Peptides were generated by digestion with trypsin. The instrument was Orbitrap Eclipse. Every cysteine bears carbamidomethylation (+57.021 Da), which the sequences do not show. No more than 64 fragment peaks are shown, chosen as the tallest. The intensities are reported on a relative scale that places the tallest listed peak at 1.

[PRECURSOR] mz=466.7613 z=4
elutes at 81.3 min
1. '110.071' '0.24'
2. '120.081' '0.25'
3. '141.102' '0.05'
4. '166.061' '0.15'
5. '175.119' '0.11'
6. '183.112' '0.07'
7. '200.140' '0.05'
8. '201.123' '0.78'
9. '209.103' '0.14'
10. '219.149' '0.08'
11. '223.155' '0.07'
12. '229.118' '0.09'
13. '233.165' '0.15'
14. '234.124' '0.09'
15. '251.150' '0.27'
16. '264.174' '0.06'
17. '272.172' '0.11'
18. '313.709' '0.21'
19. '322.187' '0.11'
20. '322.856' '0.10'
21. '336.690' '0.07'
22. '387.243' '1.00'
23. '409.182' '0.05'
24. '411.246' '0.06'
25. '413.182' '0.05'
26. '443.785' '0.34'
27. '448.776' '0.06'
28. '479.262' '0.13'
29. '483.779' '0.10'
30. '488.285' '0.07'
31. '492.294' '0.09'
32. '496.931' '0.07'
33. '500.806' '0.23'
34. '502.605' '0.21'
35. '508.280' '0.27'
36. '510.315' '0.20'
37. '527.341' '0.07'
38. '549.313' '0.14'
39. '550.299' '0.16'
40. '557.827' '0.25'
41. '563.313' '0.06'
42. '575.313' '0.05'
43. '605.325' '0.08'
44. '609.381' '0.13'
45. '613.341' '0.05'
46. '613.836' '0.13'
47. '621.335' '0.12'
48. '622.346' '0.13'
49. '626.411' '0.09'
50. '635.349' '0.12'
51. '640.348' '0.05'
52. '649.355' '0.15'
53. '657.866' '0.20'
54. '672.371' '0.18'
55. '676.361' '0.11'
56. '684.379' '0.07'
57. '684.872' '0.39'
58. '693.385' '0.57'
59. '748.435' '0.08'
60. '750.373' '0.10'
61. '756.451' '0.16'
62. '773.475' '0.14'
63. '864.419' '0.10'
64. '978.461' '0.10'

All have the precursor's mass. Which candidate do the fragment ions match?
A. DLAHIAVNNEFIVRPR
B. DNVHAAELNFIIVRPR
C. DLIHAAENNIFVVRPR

Pick C, DLIHAAENNIFVVRPR. b and y ions that find a matching peak: 9 for A, 4 for B and 22 for C.

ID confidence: secure, 99%
Fragment ions:
* 110.071 = imm. H
* 120.081 = imm. F
* 175.119 = y1
* 201.123 = a2
* 209.103 = internal HA
* 223.155 = internal IH-CO
* 229.118 = b2
* 251.150 = internal IH
* 264.174 = y4(2+)
* 272.172 = y2
* 313.709 = y5(2+)
* 322.187 = internal IHA
* 387.243 = y6(2+)
* 409.182 = internal HAAE
* 411.246 = y3-NH3
* 443.785 = y7(2+)
* 479.262 = b4
* 492.294 = y8-NH3(2+)
* 500.806 = y8(2+)
* 508.280 = y13(3+)
* 510.315 = y4-NH3
* 527.341 = y4
* 549.313 = y9-NH3(2+)
* 550.299 = b5
* 557.827 = y9(2+)
* 609.381 = y5-NH3
* 613.341 = y10-H2O(2+)
* 613.836 = y10-NH3(2+)
* 621.335 = b6
* 622.346 = y10(2+)
* 626.411 = y5
* 649.355 = y11-NH3(2+)
* 657.866 = y11(2+)
* 684.379 = y12-H2O(2+)
* 684.872 = y12-NH3(2+)
* 693.385 = y12(2+)
* 750.373 = b7
* 756.451 = y6-NH3
* 773.475 = y6
* 864.419 = b8
* 978.461 = b9